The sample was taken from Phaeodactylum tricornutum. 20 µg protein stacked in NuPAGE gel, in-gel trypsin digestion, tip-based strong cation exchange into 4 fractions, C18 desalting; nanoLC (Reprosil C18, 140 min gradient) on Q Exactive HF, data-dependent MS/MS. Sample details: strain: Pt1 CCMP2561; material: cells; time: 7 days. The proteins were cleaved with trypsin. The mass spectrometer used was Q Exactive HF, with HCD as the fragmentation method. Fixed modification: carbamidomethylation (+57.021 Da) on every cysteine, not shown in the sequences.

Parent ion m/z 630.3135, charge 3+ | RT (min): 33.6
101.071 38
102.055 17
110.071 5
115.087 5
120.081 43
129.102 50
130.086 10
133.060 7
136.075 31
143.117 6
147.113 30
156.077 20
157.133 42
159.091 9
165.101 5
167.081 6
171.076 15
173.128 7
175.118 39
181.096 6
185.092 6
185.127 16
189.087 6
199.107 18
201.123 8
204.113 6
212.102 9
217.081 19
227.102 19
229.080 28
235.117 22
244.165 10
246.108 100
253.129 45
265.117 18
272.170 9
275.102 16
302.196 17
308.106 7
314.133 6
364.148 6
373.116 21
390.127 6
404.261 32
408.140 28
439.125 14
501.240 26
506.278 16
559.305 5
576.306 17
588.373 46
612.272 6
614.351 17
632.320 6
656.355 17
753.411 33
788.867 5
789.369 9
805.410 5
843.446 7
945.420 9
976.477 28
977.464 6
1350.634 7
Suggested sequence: AIQPESSSLGDLDGDTRK - fairly high, 90%
Mods: none
Formula: C77H129N23O32
Theoretical neutral mass: 1887.9174 Da
Explained intensity: 27%
Backbone bonds with an ion: 8 of 17
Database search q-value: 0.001
Protein match: CS domain-containing protein (PTTT1_LOCUS4464, A0A8J9WZX5)
Protein positions: 120-137
Species: Phaeodactylum tricornutum
Precursor neutral mass: 1887.919 Da
Matched peaks: y1-H2O (129.102) | a2 (157.133) | imm. Q (101.071) | y3 (404.261) | y1 (147.113) | y9 (976.477) | imm. E (102.055) | y5 (576.306) | b2 (185.127) | y1-NH3 (130.086) | y15²⁺ isotope (789.369) | y13 (1350.634) | y12²⁺ (632.320) | y15²⁺ (788.867)